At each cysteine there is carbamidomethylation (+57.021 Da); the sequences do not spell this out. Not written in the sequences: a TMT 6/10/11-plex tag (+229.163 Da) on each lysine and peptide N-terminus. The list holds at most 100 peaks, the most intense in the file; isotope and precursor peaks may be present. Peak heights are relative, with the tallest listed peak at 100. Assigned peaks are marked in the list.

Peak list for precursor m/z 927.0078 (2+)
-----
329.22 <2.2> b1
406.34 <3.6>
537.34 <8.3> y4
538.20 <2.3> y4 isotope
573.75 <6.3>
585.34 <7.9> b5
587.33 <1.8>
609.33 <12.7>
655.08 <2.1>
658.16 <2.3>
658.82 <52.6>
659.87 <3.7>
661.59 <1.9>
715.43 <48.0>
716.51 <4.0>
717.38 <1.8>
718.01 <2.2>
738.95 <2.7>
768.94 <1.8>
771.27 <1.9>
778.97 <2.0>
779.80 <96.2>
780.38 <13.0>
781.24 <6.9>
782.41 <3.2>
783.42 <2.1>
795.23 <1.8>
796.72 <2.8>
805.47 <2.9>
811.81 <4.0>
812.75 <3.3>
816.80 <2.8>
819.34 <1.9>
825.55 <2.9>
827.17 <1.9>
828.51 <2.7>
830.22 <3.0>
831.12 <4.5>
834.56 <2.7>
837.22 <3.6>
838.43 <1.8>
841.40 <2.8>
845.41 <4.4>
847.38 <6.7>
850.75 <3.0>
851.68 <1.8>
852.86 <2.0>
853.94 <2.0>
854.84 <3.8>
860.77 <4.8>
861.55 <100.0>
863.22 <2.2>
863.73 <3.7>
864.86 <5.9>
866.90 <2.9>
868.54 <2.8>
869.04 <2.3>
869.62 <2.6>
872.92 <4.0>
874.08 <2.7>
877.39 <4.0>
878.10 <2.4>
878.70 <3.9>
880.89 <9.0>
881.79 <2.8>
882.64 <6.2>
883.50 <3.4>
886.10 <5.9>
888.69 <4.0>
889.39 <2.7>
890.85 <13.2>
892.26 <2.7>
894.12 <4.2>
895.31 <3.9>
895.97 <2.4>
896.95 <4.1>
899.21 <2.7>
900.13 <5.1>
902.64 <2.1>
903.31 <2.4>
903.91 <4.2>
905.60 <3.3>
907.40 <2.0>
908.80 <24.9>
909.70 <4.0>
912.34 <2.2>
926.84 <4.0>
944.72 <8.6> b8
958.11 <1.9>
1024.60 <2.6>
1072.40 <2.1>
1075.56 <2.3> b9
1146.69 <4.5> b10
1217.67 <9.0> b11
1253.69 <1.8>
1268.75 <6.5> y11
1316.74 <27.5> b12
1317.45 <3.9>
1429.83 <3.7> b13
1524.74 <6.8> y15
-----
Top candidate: VGAGAPVYMAAVLEYL
Match probability: 90%
Lower-ranked matches: none
Modified residues: only the fixed ones | Share of listed intensity explained: 13% | Cleavages seen: 8 of 15 | Precursor neutral mass: 1852.001 Da

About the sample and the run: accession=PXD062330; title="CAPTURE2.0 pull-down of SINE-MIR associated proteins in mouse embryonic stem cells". Taxonomy: Mus musculus. Experimental condition: strain: embryonic stem cells; material: cells; extract: CAPTURE2.0 biotin pull-down (biotinylated dCas9 with MIR-targeting sgRNAs). Protease: trypsin. MS/MS on Orbitrap Eclipse, fragmentation by CID. Expect fragment mass errors of up to 0.5 m/z.